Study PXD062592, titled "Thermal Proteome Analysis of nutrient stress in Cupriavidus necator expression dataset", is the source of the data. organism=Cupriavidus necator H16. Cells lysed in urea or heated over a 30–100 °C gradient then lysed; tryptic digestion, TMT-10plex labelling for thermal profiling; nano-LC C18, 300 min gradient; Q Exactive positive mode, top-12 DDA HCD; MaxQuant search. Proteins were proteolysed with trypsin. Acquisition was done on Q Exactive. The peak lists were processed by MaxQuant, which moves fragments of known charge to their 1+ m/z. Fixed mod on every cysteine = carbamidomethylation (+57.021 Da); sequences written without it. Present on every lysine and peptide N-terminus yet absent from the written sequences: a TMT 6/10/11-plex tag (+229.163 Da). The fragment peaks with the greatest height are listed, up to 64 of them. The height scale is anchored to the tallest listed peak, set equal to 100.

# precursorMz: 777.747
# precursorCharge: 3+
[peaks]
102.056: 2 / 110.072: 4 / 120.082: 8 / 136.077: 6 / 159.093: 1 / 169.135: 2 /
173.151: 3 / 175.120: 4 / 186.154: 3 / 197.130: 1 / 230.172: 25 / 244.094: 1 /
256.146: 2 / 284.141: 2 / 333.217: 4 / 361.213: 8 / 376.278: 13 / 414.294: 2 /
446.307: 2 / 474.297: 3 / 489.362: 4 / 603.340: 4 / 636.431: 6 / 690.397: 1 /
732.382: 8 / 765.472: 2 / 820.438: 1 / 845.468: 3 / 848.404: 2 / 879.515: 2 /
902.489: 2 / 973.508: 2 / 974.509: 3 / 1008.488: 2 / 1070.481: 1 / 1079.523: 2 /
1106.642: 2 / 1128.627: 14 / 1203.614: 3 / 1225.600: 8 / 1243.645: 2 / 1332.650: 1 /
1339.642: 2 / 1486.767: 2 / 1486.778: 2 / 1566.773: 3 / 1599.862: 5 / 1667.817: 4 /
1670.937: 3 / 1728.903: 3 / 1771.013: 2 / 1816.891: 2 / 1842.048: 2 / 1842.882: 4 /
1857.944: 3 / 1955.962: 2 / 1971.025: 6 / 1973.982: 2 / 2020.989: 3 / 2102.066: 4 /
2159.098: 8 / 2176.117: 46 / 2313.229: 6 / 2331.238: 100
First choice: MLEEIGSVDNINEFIK + a sodium ion in place of a proton (+21.982 Da) (site open)
ID confidence: 90%
Measured neutral mass: 2330.219 Da
Peaks accounted for: 102.056 [Imm-E] | 120.082 [Imm-F] | 230.172 [whole tag] | 333.217 [a1] | 361.213 [b1] | 376.278 [y1] | 474.297 [b2] | 489.362 [y2] | 603.340 [b3] | 636.431 [y3] | 732.382 [b4] | 765.472 [y4] | 845.468 [b5] | 879.515 [y5] | 902.489 [b6] | 1106.642 [y7] | 1225.600 [b9] | 1243.645 [y8] | 1339.642 [b10] | 1486.767 [y11] | 1566.773 [b12] | 1599.862 [y12] | 1728.903 [y13] | 1842.882 [b14] | 1857.944 [y14] | 1955.962 [b15] | 1971.025 [y15] | 2331.238 [prec]